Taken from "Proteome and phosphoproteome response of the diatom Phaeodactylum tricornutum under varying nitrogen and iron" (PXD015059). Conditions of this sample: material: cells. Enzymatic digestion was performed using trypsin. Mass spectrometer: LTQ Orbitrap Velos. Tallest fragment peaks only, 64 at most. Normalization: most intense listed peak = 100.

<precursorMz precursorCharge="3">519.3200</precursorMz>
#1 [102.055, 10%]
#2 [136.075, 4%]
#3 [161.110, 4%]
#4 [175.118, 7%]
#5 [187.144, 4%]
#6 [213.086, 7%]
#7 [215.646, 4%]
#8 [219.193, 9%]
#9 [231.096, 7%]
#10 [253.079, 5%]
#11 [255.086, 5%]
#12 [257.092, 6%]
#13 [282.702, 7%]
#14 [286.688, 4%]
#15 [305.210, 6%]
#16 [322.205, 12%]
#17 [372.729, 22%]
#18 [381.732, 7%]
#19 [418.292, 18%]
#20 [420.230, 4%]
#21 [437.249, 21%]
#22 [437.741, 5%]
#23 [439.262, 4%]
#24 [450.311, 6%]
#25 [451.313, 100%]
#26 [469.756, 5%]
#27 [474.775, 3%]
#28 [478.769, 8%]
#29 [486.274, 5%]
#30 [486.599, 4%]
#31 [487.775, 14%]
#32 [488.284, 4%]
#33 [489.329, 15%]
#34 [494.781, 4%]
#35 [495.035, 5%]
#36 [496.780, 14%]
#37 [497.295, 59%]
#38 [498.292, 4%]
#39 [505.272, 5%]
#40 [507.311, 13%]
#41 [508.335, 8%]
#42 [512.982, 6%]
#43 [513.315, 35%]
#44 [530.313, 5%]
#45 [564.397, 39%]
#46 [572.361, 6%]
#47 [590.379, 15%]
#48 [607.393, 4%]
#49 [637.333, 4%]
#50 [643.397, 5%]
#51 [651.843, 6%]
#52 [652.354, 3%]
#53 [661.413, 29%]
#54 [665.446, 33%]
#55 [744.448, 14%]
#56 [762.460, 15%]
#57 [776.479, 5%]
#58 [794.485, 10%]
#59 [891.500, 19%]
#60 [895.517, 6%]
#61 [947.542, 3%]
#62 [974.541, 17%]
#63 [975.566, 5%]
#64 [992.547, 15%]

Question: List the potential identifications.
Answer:
1) (itraq8)-IATATETLK(itraq8), confident, 99%

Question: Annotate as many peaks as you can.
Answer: y(1) at 451.313, y(2) at 564.397, y(2)++ at 282.702, y(3) at 665.446, y(4) at 794.485, b(1) at 418.292, b(2) at 489.329, b(3) at 590.379, b(4) at 661.413, b(5) at 762.460, b(6) at 891.500, b(7) at 992.547, y(4)-H2O at 776.479, y(5)-H2O++ at 439.262, b(3)-H2O at 572.361, b(4)-H2O at 643.397, b(5)-H2O at 744.448, b(7)-H2O at 974.541, precursor-H2O+++ at 513.315, internal TE-H2O at 213.086, internal TE at 231.096, immonium E at 102.055, cleaved tag at 305.210

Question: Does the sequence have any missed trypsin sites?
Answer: No.

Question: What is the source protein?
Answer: Uncharacterized protein (PHATRDRAFT_47215, B7G2V7), residues 283 to 291.

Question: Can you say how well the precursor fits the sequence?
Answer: With a calculated m/z of 519.3220, the error comes to -3.9 ppm.